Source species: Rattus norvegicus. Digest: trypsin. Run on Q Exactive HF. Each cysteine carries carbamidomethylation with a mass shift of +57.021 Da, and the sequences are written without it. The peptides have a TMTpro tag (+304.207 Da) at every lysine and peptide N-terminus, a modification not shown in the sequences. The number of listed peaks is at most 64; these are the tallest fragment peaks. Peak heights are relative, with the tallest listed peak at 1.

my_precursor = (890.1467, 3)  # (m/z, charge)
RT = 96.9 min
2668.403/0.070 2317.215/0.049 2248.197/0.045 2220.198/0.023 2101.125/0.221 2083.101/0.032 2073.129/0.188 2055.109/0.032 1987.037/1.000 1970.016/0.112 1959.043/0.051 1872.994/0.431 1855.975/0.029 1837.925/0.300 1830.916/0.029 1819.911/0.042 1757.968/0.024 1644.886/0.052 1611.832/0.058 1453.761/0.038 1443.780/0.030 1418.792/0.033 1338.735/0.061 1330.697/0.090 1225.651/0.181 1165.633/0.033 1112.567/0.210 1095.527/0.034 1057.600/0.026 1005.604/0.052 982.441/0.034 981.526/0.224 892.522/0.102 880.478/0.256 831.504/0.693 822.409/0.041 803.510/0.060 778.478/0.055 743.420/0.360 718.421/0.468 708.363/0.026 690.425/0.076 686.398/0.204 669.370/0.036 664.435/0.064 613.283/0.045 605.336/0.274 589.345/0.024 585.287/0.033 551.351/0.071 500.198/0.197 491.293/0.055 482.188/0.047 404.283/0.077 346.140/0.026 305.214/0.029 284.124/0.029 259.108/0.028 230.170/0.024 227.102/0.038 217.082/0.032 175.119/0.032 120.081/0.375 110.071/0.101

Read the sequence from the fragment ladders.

The precursor sits at m/z 890.1467 with charge 3+, so the neutral mass is 2667.418 Da.

y ladder, starting at 19.018 for water plus a proton, read from the C-terminus:
y1 175.119: +156.101 = R
y ion 589.345: +414.226 = an unresolved gap
y ion 686.398: +97.053 = P
y ion 743.420: +57.022 = G
y ion 880.478: +137.058 = H
y ion 981.526: +101.048 = T
y ion 1112.567: +131.041 = M
y ion 1225.651: +113.084 = L/I
y ion 1338.735: +113.084 = L/I
y ion 1453.761: +115.026 = D
y ion 1611.832: +158.071 = a gap, perhaps A + S, or G + T
y ion 1837.925: +226.093 = a gap, perhaps E + P
Gap from the last y ion to MH+: 830.50 = an unresolved gap

The b-ion series, read from the N-terminus, with a start of 1.007 (one proton):
b1 491.293: +490.286 = W with the terminal +304.21
b2 605.336: +114.043 = N
b3 718.421: +113.085 = L/I
b4 831.504: +113.083 = L/I
b6 1057.600: +226.096 = a gap, perhaps E + P
b ion 1330.697: +273.097 = a gap, perhaps C(+57.02) + L/I, or S + W
b ion 1443.780: +113.083 = L/I

That gives WNLL<gap 226.096><gap 158.071>DLLMTHGP<gap 414.226>R; these steps do not settle the rest. Mass does not tell L from I, so L stands for either.

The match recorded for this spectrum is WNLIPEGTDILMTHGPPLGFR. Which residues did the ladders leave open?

226.096 Da is PE, whose residues add up to 226.095.
158.071 Da is GT, whose residues add up to 158.069.
414.226 Da is PLGF, whose residues add up to 414.227.
Whole peptide: calculated 2667.417 Da, measured 2667.418.

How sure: 0.99
Marked peaks: {"imm(H)": 110.071, "imm(F)": 120.081, "y1": 175.119, "internal TD": 217.082, "internal PE": 227.102, "internal PEG": 284.124, "whole tag": 305.214, "b1": 491.293, "internal PEGTD": 500.198, "y5": 589.345, "b2": 605.336, "internal PEGTDI": 613.283, "y6-NH3": 669.370, "y6": 686.398, "a3": 690.425, "b3": 718.421, "y7": 743.420, "a4": 803.510, "b4": 831.504, "y8": 880.478, "y9": 981.526, "b6": 1057.600, "y10": 1112.567, "y11": 1225.651, "b9": 1330.697, "y12": 1338.735, "b10": 1443.780, "y13": 1453.761, "y15": 1611.832, "y17-H2O": 1819.911, "y17": 1837.925}